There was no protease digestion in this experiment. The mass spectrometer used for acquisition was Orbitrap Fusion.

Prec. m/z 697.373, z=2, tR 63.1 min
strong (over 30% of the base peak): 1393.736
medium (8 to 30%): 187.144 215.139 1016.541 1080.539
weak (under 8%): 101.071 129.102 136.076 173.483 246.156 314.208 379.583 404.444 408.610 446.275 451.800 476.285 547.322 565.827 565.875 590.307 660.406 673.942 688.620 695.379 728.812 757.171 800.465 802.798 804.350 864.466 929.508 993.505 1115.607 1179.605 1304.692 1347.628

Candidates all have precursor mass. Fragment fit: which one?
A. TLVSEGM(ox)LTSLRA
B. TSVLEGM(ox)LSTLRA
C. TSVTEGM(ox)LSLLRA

A, peptide TLVSEGM(ox)LTSLRA. Matched b and y fragment ions: 12 for A, 6 for B and 2 for C.

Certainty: 99%
Fragment annotation: 187.14 (a2), 215.14 (b2), 246.16 (y2), 314.21 (b3), 446.28 (y4), 547.32 (y5), 590.31 (y11^2+), 660.41 (y6), 800.47 (y8-CH4SO), 864.47 (y8), 929.51 (y9-CH4SO), 993.51 (y9), 1016.54 (y10-CH4SO), 1080.54 (y10), 1115.61 (y11-CH4SO), 1179.61 (y11), 1304.69 (b12), 1393.74 (p)